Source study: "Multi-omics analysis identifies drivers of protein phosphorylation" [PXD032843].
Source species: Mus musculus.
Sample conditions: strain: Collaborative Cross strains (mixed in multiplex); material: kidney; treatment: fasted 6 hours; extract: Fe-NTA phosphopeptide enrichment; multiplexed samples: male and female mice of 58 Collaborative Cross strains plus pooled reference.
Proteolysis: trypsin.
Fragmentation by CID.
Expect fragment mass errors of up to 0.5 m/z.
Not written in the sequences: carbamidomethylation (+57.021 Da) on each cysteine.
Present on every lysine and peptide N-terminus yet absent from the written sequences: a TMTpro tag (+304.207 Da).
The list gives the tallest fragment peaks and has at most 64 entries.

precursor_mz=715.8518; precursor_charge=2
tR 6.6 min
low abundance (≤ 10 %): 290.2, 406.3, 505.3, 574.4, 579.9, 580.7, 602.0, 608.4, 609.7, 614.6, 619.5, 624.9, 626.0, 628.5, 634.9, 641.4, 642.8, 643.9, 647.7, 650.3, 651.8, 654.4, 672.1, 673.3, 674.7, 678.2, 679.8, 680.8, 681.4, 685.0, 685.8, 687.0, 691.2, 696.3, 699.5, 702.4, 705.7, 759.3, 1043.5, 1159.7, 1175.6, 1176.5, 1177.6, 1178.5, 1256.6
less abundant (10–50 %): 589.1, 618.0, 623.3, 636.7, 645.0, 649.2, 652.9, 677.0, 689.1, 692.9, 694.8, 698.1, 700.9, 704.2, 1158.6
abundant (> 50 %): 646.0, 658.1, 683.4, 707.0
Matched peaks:
290.2: y(2)+
406.3: b(1)+
505.3: b(2)+
574.4: b(3)-H3PO4+
579.9: b(8)-H3PO4++
654.4: b(3)-H2O+
707.0: precursor-H2O++
759.3: y(6)+
1043.5: b(7)-H3PO4+
1158.6: b(8)-H3PO4+
1159.7: b(8)-H3PO4+ 13C
1256.6: b(8)+
What it could be: {"TVS[+79.9663]PSREDR": "90%"}
Chemical formula: C49[13C]7H97N16[15N]2O23P; Intensity explained: 14%; Taxon: Mus musculus